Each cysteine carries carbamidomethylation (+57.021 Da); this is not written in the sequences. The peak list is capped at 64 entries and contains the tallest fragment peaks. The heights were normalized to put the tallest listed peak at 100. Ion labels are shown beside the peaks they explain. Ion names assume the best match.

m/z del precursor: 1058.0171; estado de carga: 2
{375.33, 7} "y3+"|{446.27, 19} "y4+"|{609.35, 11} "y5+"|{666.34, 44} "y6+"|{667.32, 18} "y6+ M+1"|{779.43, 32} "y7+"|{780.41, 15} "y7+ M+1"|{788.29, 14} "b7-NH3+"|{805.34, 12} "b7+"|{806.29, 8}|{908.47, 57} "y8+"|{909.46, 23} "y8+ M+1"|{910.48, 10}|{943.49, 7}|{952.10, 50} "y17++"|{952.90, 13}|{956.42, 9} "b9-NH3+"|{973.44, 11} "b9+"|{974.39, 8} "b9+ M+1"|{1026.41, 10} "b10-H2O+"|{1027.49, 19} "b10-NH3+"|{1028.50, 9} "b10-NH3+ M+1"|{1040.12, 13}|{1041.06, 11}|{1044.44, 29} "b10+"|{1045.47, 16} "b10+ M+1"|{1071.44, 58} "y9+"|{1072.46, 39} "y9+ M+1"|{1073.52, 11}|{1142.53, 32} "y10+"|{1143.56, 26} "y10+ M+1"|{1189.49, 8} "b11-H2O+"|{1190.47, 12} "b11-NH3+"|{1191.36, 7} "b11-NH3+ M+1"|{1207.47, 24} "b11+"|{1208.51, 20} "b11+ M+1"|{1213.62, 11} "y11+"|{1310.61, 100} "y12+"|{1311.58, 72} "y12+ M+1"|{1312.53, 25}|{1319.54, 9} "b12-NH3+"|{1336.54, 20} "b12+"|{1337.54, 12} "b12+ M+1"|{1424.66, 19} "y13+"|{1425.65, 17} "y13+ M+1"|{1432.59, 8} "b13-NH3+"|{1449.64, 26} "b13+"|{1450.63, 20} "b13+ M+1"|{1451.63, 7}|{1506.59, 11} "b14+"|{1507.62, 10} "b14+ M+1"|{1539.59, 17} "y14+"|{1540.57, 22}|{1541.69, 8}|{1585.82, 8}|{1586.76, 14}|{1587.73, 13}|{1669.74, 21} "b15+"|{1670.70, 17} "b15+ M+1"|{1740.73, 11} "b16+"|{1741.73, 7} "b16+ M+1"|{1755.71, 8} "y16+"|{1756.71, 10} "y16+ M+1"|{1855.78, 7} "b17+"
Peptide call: VIFSEDNPAAYELGYADIK (prob. 99%)
Theoretical neutral mass: 2114.0208 Da | Share of listed intensity explained: 86% | Bonds covered: 15 of 18 | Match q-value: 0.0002 | Measured neutral mass: 2114.020 Da | Residues whose order the peaks leave open: V1-I2, S4-E5, I18-K19

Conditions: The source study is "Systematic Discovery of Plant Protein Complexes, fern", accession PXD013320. This one is from Ceratopteris richardii. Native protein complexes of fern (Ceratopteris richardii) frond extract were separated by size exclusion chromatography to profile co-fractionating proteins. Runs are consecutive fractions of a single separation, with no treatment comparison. Recorded for this sample: run type: fraction series; material: frond extract; extract: native extract, size exclusion chromatography. The digesting enzyme was trypsin. Measurements were performed with Orbitrap Fusion as the instrument. Low-resolution MS/MS; allow 0.5 m/z on fragment masses.